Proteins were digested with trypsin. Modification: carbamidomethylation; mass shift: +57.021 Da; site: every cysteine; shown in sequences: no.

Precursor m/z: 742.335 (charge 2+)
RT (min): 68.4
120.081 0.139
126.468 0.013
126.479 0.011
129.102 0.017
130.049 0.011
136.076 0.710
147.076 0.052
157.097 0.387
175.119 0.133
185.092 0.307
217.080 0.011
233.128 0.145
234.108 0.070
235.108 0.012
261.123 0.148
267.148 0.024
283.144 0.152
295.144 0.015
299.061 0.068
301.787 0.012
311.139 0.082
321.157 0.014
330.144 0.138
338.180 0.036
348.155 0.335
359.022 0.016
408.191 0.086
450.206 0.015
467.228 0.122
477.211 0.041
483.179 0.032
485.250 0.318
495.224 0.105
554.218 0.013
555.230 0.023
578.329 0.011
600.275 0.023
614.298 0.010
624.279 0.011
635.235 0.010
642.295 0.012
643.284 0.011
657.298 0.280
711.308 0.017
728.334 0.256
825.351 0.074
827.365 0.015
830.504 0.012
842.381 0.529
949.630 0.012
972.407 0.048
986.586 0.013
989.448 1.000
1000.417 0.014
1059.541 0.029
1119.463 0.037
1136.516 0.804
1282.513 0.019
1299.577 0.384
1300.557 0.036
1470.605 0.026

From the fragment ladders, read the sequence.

For precursor m/z 742.335 and charge 2+: neutral mass 1482.655 Da.

y series, reading in from the C-terminus, initial value water plus a proton (19.018):
y1 175.119: +156.101 = R
y2 338.180: +163.061 = Y
y3 485.250: +147.070 = F
y4 600.275: +115.025 = D
y5 657.298: +57.023 = G
y6 728.334: +71.036 = A
y7 842.381: +114.047 = N
y8 989.448: +147.067 = F
y9 1136.516: +147.068 = F
y10 1299.577: +163.061 = Y
Subtracting the last y ion from MH+: 184.09 = a gap that could be P + S

b ladder, read from the N-terminal end, beginning with a proton (1.007):
b2 185.092: +184.085 = a gap that could be P + S
b3 348.155: +163.063 = Y
b4 495.224: +147.069 = F
b5 642.295: +147.071 = F
b7 827.365: +185.070 = a gap that could be A + N, or G + Q

The steps fix [184.085 Da]YFFNAGDFYR, where a mass stands for residues that they leave open.

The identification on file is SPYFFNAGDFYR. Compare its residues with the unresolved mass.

- SP: calculated 184.085, observed 184.085
Its calculated mass is 1482.657 Da, and the precursor gives 1482.655.

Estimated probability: 99%
Interpreted peaks: 120.081 is imm F, 136.076 is imm Y, 157.097 is a(2)+, 175.119 is y(1)+, 185.092 is b(2)+, 233.128 is internal PY-CO, 261.123 is internal PY, 267.148 is internal FF-CO, 283.144 is internal YF-CO, 295.144 is internal FF, 311.139 is internal YF, 321.157 is y(2)-NH3+, 330.144 is b(3)-H2O+, 338.180 is y(2)+, 348.155 is b(3)+, 408.191 is internal PYF, 467.228 is a(4)+, 477.211 is b(4)-H2O+, 485.250 is y(3)+, 495.224 is b(4)+, 600.275 is y(4)+, 614.298 is a(5)+, 624.279 is b(5)-H2O+, 642.295 is b(5)+, 657.298 is y(5)+, 711.308 is y(6)-NH3+, 728.334 is y(6)+, 825.351 is y(7)-NH3+, 827.365 is b(7)+, 842.381 is y(7)+, 989.448 is y(8)+, 1136.516 is y(9)+, 1299.577 is y(10)+